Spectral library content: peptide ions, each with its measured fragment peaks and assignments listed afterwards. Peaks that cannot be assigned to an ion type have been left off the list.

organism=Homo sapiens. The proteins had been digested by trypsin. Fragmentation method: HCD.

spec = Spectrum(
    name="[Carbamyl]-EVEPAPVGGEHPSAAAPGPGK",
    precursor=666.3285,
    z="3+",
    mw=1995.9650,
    peaks=[(102.055,165,"Imm-E"),(129.103,32,"y1-18"),(141.102,107,"int PA-28"),(145.061,131,"a1"),(169.097,121,"int PA"),(169.134,185,"int PV-28"),(173.056,851,"b1"),(197.129,146,"int PV"),(201.123,90,"int VE-28"),(211.108,35,"int VE-18"),(226.119,32,"int APG"),(227.103,33,"int EP"),(229.118,220,"int VE"),(244.129,80,"a2"),(272.124,559,"b2"),(301.187,44,"y3"),(326.171,85,"int VEP"),(401.167,123,"b3"),(426.732,35,"y10(2+)"),(440.215,24,"int PVGGE"),(455.261,244,"y5"),(526.299,41,"y6"),(532.943,149,"y18(3+)"),(577.273,26,"int PVGGEH"),(616.803,212,"y14(2+)"),(706.358,23,"y16-17(2+)"),(714.865,682,"y16(2+)"),(750.385,97,"y17(2+)"),(789.903,29,"y18-18(2+)"),(798.910,999,"y18(2+)"),(852.459,113,"y10"),(854.424,124,"y19-18(2+)"),(863.430,76,"y19(2+)"),(912.969,36,"y20(2+)"),(989.511,28,"y11"),(1232.604,50,"y14"),(1428.716,24,"y16")]
)
Est. probability: 99%

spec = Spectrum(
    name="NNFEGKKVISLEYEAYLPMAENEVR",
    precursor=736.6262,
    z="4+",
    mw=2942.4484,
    peaks=[(120.082,44,"Imm-F"),(136.077,490,"Imm-Y"),(173.130,42,"int IS-28"),(175.120,92,"y1"),(201.125,90,"int IS"),(229.096,160,"b2"),(243.136,24,"int LE"),(265.117,24,"int EY-28"),(274.188,75,"y2"),(293.116,37,"int EY"),(330.167,73,"int SLE"),(364.152,46,"int YEA"),(376.163,118,"b3"),(473.229,644,"y8(2+)"),(505.206,32,"b4"),(517.276,128,"y4"),(646.323,153,"y5"),(680.365,46,"b12(2+)"),(717.356,427,"y6"),(826.424,110,"b14(2+)"),(848.394,230,"y7"),(853.426,34,"b15-17(2+)"),(861.945,197,"b15(2+)"),(927.445,33,"y8-18"),(934.467,148,"b16-18(2+)"),(943.480,111,"b16(2+)"),(945.453,999,"y8"),(1030.573,46,"b9")]
)
Est. probability: 99%

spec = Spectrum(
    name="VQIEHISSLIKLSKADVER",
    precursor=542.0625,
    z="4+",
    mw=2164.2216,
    peaks=[(110.072,999,"Imm-H"),(175.119,200,"y1"),(211.108,143,"b2-17"),(228.135,224,"b2"),(270.146,103,"int ISS-18"),(288.155,69,"int ISS"),(362.183,114,"int IEH-18"),(380.194,225,"int IEH"),(403.231,327,"y3"),(459.258,100,"y8(2+)"),(518.257,113,"y4"),(523.306,149,"y9(2+)"),(566.000,167,"y15(3+)"),(589.296,314,"y5"),(607.322,57,"b5"),(679.907,79,"y12(2+)"),(717.390,150,"y6"),(723.422,322,"y13(2+)"),(779.965,146,"y14(2+)"),(780.460,153,"b14-17(2+)"),(786.414,61,"y7-18"),(804.422,414,"y7"),(848.493,88,"y15(2+)"),(917.506,360,"y8"),(1045.604,149,"y9")]
)
Est. probability: 99%